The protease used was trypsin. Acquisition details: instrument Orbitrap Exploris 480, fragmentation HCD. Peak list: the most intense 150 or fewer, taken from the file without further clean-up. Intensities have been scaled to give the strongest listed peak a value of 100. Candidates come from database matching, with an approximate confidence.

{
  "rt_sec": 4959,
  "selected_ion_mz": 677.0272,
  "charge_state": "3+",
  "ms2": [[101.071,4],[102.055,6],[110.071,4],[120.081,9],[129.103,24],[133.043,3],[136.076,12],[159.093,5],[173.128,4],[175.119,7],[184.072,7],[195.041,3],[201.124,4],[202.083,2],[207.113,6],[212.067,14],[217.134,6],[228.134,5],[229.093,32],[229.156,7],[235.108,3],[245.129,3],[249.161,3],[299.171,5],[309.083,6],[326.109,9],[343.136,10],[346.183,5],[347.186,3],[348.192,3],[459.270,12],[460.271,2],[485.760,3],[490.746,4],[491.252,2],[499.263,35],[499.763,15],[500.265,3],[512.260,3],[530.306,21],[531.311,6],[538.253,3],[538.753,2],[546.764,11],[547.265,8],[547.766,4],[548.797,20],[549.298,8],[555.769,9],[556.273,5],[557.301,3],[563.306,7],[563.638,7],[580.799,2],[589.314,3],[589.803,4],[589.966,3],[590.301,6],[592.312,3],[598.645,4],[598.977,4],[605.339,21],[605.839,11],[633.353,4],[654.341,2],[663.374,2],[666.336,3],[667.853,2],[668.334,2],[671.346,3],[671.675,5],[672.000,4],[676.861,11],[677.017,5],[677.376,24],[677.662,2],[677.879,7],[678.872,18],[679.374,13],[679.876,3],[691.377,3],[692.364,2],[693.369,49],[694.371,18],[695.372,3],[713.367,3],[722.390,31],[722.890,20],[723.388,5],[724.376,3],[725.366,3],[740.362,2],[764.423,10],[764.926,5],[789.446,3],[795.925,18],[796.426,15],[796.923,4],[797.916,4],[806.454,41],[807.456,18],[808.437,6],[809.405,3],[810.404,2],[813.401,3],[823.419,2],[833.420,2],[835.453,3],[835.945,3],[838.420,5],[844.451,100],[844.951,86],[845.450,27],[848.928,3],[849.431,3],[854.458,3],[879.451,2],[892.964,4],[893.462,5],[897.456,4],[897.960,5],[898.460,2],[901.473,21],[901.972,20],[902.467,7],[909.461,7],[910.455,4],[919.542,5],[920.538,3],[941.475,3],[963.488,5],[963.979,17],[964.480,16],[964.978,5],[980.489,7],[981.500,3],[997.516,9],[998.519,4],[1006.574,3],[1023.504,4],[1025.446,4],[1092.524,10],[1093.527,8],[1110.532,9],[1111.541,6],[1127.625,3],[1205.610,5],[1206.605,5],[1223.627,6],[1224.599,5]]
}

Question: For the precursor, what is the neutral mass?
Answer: 2028.060 Da, calculated as (m/z − 1.00728) × 3.

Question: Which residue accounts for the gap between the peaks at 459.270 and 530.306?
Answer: A difference of 71.036 is observed; it matches alanine (A), residue mass 71.037.

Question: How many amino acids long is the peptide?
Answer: 18 amino acid residues.

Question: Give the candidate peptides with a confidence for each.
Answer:
- VPHYNLNANSIIYALNGR, probability 99%

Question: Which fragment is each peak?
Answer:
imm H: 110.071
imm Y: 136.076
y1: 175.119
int LNA: 299.171
y3: 346.183
int IYA: 348.192
y4: 459.270
y4 M+1: 460.271
b9^2+: 512.260
y5: 530.306
y5 M+1: 531.311
b10-H2O^2+: 546.764
b10-H2O^2+ M+1: 547.265
b10-H2O^2+ M+2: 547.766
b10^2+: 555.769
b10^2+ M+1: 556.273
precursor-NH3^3+: 671.346
precursor-NH3^3+ M+1: 671.675
y6: 693.369
y6 M+1: 694.371
y6 M+2: 695.372
b6: 724.376
y7: 806.454
y7 M+1: 807.456
b7: 838.420
b8: 909.461
y8: 919.542
y8 M+1: 920.538
y9: 1006.574
b9: 1023.504
b10-H2O: 1092.524
b10-H2O M+1: 1093.527
b10: 1110.532
b10 M+1: 1111.541
b11-H2O: 1205.610
b11-NH3: 1206.605
b11: 1223.627